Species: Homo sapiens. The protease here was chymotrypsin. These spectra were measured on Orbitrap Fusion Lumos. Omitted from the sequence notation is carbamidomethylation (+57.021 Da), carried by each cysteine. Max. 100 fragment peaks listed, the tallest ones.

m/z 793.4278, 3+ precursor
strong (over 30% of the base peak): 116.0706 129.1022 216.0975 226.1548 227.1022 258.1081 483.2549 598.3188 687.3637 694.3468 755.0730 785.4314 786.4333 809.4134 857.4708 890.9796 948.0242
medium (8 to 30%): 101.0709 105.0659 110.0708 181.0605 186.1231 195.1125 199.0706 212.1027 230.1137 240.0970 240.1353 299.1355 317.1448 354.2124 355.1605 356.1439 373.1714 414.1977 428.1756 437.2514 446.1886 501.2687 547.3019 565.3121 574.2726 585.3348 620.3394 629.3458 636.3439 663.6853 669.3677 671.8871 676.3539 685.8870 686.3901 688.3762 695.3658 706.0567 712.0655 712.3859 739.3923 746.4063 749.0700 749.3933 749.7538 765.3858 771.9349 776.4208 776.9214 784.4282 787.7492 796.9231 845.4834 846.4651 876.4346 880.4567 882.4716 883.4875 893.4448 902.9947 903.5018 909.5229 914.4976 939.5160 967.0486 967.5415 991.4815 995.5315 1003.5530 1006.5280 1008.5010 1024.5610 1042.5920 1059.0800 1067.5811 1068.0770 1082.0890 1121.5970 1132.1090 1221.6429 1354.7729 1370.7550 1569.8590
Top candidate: SQTEKLVAGKSQIQAPNPKQEP
Reliability: 99%
Mods: none | Formula: C102H172N30O35 | Precursor mass error: +0.6 ppm | Cleavages seen: 19 of 21 | From protein: Semenogelin-1 (SEMG1, P04279) | Residues: 376-397 | Organism: Homo sapiens | Peptide ends: one end was not made by the enzyme
Fragment ions: {"216.0975": "b2", "890.9796": "b17++", "226.1548": "int. PK", "116.0706": "y1", "786.4333": "b7", "809.4134": "y7", "227.1022": "y2-H2O", "598.3188": "y5", "687.3637": "b6", "483.2549": "y4-H2O", "694.3468": "y6-H2O", "785.4314": "b15++", "857.4708": "b8", "258.1081": "int. QE", "880.4567": "y8", "1003.5530": "b19++", "787.7492": "precursor-NH3+++", "1132.1090": "b21++", "101.0709": "immonium Q", "428.1756": "b4-H2O", "565.3121": "b11++", "1068.0770": "b20++ isotope", "373.1714": "y3", "1059.0800": "b20-NH3++", "355.1605": "y3-H2O", "317.1448": "b3", "212.1027": "int. PN", "669.3677": "b6-H2O", "437.2514": "int. PNPK", "1008.5010": "y9", "629.3458": "b12++", "446.1886": "b4", "1042.5920": "b10", "1569.8590": "b15", "914.4976": "b9", "354.2124": "int. PKQ", "620.3394": "b12-H2O++", "882.4716": "b17-NH3++", "903.5018": "y17++ isotope", "686.3901": "b13++ isotope", "685.8870": "b13++", "776.9214": "b15-NH3++", "1067.5811": "b20++", "939.5160": "b18++", "186.1231": "int. GK", "1121.5970": "y10", "991.4815": "y9-NH3", "199.0706": "b2-NH3", "776.4208": "b15-H2O++", "846.4651": "y16++", "299.1355": "b3-H2O", "1082.0890": "y20++", "230.1137": "int. QT", "1024.5610": "b10-H2O", "902.9947": "y17++", "796.9231": "y15++", "240.0970": "int. QE-H2O", "1370.7550": "b13", "356.1439": "y3-NH3", "967.0486": "y18++", "501.2687": "y4", "574.2726": "b5"}